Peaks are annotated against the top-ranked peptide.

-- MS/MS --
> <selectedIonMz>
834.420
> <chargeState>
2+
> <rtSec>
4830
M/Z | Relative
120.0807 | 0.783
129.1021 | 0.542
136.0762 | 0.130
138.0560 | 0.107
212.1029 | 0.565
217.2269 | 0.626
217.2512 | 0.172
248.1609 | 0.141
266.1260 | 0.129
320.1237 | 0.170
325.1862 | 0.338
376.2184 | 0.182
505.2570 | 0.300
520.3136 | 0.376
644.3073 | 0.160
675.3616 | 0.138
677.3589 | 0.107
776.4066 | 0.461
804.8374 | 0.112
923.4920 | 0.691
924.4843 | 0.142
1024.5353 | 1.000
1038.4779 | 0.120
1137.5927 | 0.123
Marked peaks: 248.1609 y2, 376.2184 y4, 505.2570 y5, 675.3616 y7, 776.4066 y8, 923.4920 y9, 1024.5353 y10, 1137.5927 y11, 320.1237 b3, 644.3073 b6, 129.1021 y1-H2O, 212.1029 int PN, 325.1862 int PNL, 120.0807 imm F
Leading candidate: FGDPNLTFTAVEGATK
Confidence in the match: very high
Other contenders: none
Mods: none
Chemical formula: C75H114N18O25
Calculated monoisotopic mass: 1666.8203 Da
Explained intensity: 73%
Bonds covered: 9 of 15
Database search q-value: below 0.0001
Organism: Streptococcus mutans
Precursor neutral mass: 1666.825 Da
Residues whose order the peaks leave open: F1-D3, P4-N5, A10-V11, G13-A14, T15-K16

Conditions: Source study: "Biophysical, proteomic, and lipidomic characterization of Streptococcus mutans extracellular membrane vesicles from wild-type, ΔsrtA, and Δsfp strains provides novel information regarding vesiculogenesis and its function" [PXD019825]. Species sampled: Streptococcus mutans serotype C. Experimental condition: material: cytoplasmic membrane; medium: Terleckyj defined medium; genotype: srtA deletion. Digestion was done with trypsin. Analysis was carried out on Q Exactive HF.